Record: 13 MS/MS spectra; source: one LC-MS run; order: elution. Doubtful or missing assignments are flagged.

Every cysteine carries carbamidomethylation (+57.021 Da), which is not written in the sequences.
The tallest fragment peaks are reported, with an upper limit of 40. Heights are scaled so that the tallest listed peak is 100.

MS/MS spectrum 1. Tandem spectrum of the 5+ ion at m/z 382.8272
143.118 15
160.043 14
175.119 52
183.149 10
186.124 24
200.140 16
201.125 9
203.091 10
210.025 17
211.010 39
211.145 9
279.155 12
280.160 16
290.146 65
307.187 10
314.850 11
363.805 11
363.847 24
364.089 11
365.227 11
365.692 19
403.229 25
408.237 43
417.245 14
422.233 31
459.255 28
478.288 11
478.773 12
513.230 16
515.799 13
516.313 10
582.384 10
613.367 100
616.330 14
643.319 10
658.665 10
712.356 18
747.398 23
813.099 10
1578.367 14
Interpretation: AKESAKDIINVKPLIDR
Posterior probability: 99%
Fragment assignments: y5 = 613.367, y2 = 290.146, y1 = 175.119, b8 2+ = 422.233, y3 = 403.229, b7 2+ = 365.692, b7-H2O = 712.356, b2 = 200.140, b9 2+ = 478.773, y5 2+ = 307.187, PL-CO internal = 183.149, y4 = 516.313, PL internal = 211.145

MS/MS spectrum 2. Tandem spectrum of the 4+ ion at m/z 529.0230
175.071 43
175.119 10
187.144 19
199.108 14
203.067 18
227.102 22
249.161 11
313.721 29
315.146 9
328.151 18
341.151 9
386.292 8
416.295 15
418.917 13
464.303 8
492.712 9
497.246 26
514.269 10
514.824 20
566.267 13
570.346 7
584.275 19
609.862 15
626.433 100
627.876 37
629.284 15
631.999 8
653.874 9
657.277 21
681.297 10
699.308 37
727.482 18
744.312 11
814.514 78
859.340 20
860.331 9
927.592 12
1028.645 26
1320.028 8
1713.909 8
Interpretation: DSPRQDCPETLSTPIKLR
Posterior probability: 99%
Fragment assignments: y5 = 626.433, y7 = 814.514, a2 = 175.071, b6 = 699.308, y11 2+ = 627.876, y5 2+ = 313.721, PRQD internal = 497.246, y9 = 1028.645, PE internal = 227.102, PRQDC internal = 657.277, y9 2+ = 514.824, b7 = 859.340, b5 = 584.275, y6 = 727.482, b2 = 203.067, PET internal = 328.151, y3 = 416.295, TP internal = 199.108, b5-H2O = 566.267, y11 3+ = 418.917, y8 = 927.592, b13 2+ = 744.312, b6-H2O = 681.297, y1 = 175.119, b6-H2O 2+ = 341.151, y8 2+ = 464.303, y10-H2O 2+ = 570.346

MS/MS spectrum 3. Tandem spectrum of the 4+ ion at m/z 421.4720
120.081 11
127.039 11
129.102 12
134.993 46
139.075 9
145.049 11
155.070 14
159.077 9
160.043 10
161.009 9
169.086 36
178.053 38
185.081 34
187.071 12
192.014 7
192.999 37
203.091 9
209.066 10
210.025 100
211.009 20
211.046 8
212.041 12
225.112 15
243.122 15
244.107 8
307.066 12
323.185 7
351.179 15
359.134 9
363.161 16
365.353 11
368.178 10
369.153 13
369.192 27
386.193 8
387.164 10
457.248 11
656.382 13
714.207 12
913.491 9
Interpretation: GWDAQVLGEAPHKFK
Posterior probability: 90%
Fragment assignments: y5 = 656.382, y1-H2O = 129.102, F immonium = 120.081, y8 2+ = 457.248, b3 = 359.134, y8 = 913.491, b2 = 244.107

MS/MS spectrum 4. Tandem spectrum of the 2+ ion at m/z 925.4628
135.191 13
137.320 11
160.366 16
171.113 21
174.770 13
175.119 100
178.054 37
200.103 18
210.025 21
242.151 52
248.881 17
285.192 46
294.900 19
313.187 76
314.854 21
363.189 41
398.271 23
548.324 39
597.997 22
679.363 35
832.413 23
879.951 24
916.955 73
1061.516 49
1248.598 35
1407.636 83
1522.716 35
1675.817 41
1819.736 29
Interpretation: LGAAICWENRMPLYR
Posterior probability: 45%
Next best: IGAAICWENRMPLYR (prob. 45%)
I/L variants: identical fragment masses.
Fragment assignments under the best match: y1 = 175.119, y10-NH3 = 1407.636, b4 = 313.187, p-NH3 2+ = 916.955, b3 = 242.151, y8-NH3 = 1061.516, a4 = 285.192, b14 = 1675.817, y4 = 548.324, y5 = 679.363, b2 = 171.113, GAA internal = 200.103

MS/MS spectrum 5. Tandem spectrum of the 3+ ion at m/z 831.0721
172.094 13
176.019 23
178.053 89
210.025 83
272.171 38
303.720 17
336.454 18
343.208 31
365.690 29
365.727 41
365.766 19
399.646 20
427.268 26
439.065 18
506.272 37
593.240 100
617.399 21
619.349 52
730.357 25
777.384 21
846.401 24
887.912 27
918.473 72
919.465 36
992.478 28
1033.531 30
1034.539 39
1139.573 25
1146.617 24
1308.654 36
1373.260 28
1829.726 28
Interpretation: YTRDQISVAFGDGYGNQIYAPR
Posterior probability: 90%
Fragment assignments: y8 = 918.473, y5 = 619.349, b9 = 1034.539, y2 = 272.171, y4 = 506.272, y3 = 343.208, b7-H2O = 846.401, b6 = 777.384

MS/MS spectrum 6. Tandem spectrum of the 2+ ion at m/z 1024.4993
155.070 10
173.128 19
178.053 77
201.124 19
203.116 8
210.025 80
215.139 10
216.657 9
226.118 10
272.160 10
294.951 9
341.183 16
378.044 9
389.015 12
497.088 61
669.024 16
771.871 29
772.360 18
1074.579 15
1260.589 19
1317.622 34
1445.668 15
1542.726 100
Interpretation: SLASFPQGCYYSTALGGLR
Posterior probability: 90%
Fragment assignments: y14 = 1542.726, y12 = 1317.622, y14 2+ = 771.871, a2 = 173.128, b2 = 201.124, y11 = 1260.589, b4-H2O = 341.183, y13 = 1445.668, PQ internal = 226.118, b3 = 272.160

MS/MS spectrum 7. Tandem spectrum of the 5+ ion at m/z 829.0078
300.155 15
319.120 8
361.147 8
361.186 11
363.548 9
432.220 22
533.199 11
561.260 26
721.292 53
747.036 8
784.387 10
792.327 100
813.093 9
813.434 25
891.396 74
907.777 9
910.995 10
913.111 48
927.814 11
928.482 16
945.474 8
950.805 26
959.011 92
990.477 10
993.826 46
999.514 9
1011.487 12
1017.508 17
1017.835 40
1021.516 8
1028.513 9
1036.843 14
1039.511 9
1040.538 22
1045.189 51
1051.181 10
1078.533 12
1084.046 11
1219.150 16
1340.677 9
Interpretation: DAILSGKFDQVRVNLPNGDMVGHTGDIEATVVACEAADR
Posterior probability: 90%
Fragment assignments: y7 = 792.327, y8 = 891.396, y6 = 721.292, b26 3+ = 913.111, b28 3+ = 993.826, b29 3+ 13C = 1017.835, b27 3+ = 950.805, y5 = 561.260, y4 = 432.220, b29 3+ = 1017.508, b3 = 300.155, y3 = 361.186, y9 = 990.477, b30 3+ = 1051.181, y6 2+ = 361.147

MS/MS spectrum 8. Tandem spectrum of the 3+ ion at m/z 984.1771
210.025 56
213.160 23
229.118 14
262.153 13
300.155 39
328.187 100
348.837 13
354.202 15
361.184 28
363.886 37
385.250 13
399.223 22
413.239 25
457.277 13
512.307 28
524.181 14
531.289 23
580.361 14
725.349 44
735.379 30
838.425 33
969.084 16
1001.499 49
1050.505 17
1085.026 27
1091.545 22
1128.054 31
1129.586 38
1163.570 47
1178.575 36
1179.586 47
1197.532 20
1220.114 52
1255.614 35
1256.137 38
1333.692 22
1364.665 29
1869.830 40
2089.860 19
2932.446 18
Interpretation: LVDLALASGKIYEDEGFKYISQSFEK
Posterior probability: 90%
Fragment assignments: b3 = 328.187, y21 2+ = 1220.114, y8 = 1001.499, y20 2+ = 1163.570, y6 = 725.349, y15 = 1869.830, DLA internal = 300.155, b23-NH3 2+ = 1256.137, y9 = 1129.586, y22 2+ = 1255.614, y7 = 838.425, y19 2+ = 1128.054, b5 = 512.307, DLAL internal = 413.239, b2 = 213.160, y11 = 1333.692, VDLA internal = 399.223, DL internal = 229.118

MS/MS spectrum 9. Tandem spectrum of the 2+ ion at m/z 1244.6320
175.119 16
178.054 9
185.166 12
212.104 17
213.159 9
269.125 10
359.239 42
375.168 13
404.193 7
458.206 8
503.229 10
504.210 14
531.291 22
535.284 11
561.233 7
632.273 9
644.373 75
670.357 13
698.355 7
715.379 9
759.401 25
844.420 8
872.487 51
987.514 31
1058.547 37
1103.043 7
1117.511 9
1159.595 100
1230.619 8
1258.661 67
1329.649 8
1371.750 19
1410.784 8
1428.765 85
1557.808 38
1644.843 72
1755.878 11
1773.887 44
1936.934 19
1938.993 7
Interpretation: VLAGPNYESEGLVTADLDLGDIAR
Posterior probability: 99%
Fragment assignments: y11 = 1159.595, y14 = 1428.765, y6 = 644.373, y16 = 1644.843, y12 = 1258.661, y8 = 872.487, y17 = 1773.887, y3 = 359.239, y15 = 1557.808, y10 = 1058.547, y9 = 987.514, y7 = 759.401, y5 = 531.291, y18 = 1936.934, y13 = 1371.750, PN internal = 212.104, y1 = 175.119, PNYE internal = 504.210, PNY internal = 375.168, a2 = 185.166, y17-H2O = 1755.878, b6-NH3 = 535.284, GPN internal = 269.125, b7 = 715.379, b2 = 213.159, b11 = 1117.511, b12 = 1230.619, b13 = 1329.649, b8 = 844.420, b7-NH3 = 698.355, y21 2+ = 1103.043

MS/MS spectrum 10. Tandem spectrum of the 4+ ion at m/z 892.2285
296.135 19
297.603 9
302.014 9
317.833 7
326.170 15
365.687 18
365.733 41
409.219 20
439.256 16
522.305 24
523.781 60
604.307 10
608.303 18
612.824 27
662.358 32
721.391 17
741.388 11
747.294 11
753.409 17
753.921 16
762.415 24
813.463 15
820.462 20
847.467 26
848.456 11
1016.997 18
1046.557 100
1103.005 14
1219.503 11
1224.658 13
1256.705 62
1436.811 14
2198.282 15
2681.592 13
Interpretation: SAHLLKYPDAQVISLGIGDTTEPIPEVITSAMAK
Posterior probability: 90%
Fragment assignments: y10 = 1046.557, y12 = 1256.705, y10 2+ = 523.781, b12 2+ = 662.358, b11 2+ = 612.824, b16 2+ = 847.467, b5 = 522.305, b14 2+ = 762.415, b4 = 409.219, y8 = 820.462, b3 = 296.135, y6 = 608.303, b14-H2O 2+ = 753.409, y7 = 721.391, IPEV internal = 439.256, b7 = 813.463, PEV internal = 326.170, b11-NH3 2+ = 604.307

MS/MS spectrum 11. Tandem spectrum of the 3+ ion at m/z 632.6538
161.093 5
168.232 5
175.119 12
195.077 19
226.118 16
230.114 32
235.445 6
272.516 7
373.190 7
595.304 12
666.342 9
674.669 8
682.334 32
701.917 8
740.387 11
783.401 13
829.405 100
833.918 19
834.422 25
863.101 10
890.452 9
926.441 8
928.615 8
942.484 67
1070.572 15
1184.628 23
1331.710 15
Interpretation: TQTSFFNKLFSCFIR
Posterior probability: 99%
Fragment assignments: y6 = 829.405, y7 = 942.484, y5 = 682.334, b2 = 230.114, y13 2+ 13C = 834.422, y9 = 1184.628, y13 2+ = 833.918, y8 = 1070.572, y10 = 1331.710, y12 2+ = 783.401, y1 = 175.119, y4 = 595.304, y10 2+ = 666.342

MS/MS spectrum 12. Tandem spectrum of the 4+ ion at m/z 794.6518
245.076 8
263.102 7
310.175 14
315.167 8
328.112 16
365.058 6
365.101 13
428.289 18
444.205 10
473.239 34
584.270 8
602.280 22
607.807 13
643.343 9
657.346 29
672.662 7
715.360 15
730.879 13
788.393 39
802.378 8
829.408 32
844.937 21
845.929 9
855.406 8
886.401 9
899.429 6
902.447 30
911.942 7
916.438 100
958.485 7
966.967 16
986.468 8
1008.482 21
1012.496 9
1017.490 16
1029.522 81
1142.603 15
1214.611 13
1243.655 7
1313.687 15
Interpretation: TVKVGGDGKDAWVFDIDETLLSNIEYYK
Posterior probability: 99%
Fragment assignments: y7 = 916.438, y8 = 1029.522, b15 2+ = 788.393, y3 = 473.239, y6 = 829.408, b17 2+ = 902.447, y4 = 602.280, b16 2+ = 844.937, b19-H2O 2+ = 1008.482, b4 = 428.289, b19 2+ = 1017.490, b18 2+ = 966.967, b13 = 1313.687, y9 = 1142.603, y5 = 715.360, y2 = 310.175, b12 = 1214.611, b14 2+ = 730.879, b12 2+ = 607.807, SNIE internal = 444.205, y8-NH3 = 1012.496, KDA internal = 315.167, DE internal = 245.076, y4-H2O = 584.270, FD internal = 263.102, y10 = 1243.655

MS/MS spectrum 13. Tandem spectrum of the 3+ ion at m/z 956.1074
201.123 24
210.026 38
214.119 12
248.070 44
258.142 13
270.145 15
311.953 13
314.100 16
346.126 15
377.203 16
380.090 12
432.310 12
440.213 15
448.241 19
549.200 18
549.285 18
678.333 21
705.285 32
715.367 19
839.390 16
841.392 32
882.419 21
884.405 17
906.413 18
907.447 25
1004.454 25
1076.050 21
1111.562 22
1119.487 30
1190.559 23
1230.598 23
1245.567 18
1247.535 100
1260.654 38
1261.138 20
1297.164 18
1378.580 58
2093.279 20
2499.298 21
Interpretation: SCISEGAIIEDSLLMGADYYETATEK
Posterior probability: 90%
Fragment assignments: y11 = 1247.535, y12 = 1378.580, b2 = 248.070, b7 = 705.285, y7 = 841.392, y9 = 1119.487, y8 = 1004.454, IS internal = 201.123, y6 = 678.333, y4 = 448.241, y5 = 549.285, y3 = 377.203, y2-H2O = 258.142

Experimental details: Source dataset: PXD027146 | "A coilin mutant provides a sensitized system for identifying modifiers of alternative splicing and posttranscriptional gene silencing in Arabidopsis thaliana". Derived from Arabidopsis thaliana. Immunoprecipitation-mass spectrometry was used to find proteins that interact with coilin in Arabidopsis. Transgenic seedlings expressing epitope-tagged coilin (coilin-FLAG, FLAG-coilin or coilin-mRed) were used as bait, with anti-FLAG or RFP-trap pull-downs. Conditions of this sample: strain: Col-0; material: seedlings; time: 2 weeks old. Digestion of the proteins employed trypsin. Fragmentation: HCD; instrument: Q Exactive.